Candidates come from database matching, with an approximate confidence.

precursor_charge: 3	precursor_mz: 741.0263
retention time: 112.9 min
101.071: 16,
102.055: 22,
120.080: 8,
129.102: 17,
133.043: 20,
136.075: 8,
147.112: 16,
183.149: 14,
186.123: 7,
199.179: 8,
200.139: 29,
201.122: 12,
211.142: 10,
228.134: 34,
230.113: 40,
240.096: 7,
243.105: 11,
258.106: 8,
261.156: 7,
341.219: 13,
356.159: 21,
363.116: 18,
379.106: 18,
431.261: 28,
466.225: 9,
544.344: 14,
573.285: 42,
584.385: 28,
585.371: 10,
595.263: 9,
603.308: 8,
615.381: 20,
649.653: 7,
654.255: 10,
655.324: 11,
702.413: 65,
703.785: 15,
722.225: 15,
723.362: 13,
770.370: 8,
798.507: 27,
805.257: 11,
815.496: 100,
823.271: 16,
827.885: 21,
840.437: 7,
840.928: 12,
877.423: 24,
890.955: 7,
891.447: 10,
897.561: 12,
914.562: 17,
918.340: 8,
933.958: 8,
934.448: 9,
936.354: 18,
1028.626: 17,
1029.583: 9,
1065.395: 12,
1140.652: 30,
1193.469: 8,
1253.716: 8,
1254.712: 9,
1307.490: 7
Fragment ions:
mz,ion
147.112,y1+ +K
431.261,y4+ +GQV
544.344,y5+ +L
615.381,y6+ +A
702.413,y7+ +S
815.496,y8+ +L
914.562,y9+ +V
1028.626,y10+ +N
379.106,b3+ +M[+15.9949]AC[+57.0215]
722.225,b6+ +PDM
823.271,b7+ +T
936.354,b8+ +L
1065.395,b9+ +E
1193.469,b10+ +Q
1307.490,b11+ +N
129.102,y1-H2O+
805.257,b7-H2O+
918.340,b8-H2O+
101.071,imm(Q)
102.055,imm(E)
133.043,imm(C(cam))
Match: M[+15.9949]AC[+57.0215]PDMTLEQNVLSALGQVK, 0.50; else MAC[+57.0215]PDM[+15.9949]TLEQNVLSALGQVK, 0.50
Positional isomers that this scan does not fully resolve.
Neutral mass: 2220.057 Da

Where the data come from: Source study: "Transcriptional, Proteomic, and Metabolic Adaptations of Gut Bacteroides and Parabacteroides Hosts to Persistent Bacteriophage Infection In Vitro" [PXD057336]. For digestion, trypsin was used. Instrument: Orbitrap Exploris 480 (fragmentation by HCD).